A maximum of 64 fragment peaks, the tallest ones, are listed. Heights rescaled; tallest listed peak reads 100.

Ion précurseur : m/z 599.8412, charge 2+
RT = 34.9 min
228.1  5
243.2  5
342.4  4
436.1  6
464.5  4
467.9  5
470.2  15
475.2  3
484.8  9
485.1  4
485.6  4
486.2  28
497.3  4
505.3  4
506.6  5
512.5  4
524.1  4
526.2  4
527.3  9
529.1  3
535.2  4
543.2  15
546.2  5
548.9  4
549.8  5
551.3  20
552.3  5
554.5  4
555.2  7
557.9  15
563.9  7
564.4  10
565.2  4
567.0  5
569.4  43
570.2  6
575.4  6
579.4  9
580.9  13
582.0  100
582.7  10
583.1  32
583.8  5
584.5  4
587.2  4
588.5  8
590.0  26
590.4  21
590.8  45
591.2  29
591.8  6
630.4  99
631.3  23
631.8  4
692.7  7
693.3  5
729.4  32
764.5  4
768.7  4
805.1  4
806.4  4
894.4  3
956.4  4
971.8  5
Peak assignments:
y6	630.4
p-H2O++	590.8
b5	569.4
y7	729.4
y9++	486.2
y6 M+1	631.3
b5-H2O	551.3
y10++	543.2
b4	470.2
b5 M+1	570.2
b2	228.1
b3	342.4
Leading candidate: INNKVPGLGMR [confident, 99%]
Modified residues: none | Formula: C51H91N17O14S | Error: +2.2 ppm | Cleavages seen: 5 of 10 | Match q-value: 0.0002 | Order not shown by the fragments: P6-R11

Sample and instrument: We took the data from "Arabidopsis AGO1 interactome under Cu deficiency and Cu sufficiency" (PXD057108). Sample: Arabidopsis thaliana. Experimental condition: strain: Col-0; material: seedlings; time: 12 days growth; extract: Strep-Tactin affinity purification of TST-AGO1 complexes. Cleaved with trypsin. The measurements used Orbitrap Fusion as the mass spectrometer and CID for fragmentation. Fragment m/z values are accurate only to about 0.5.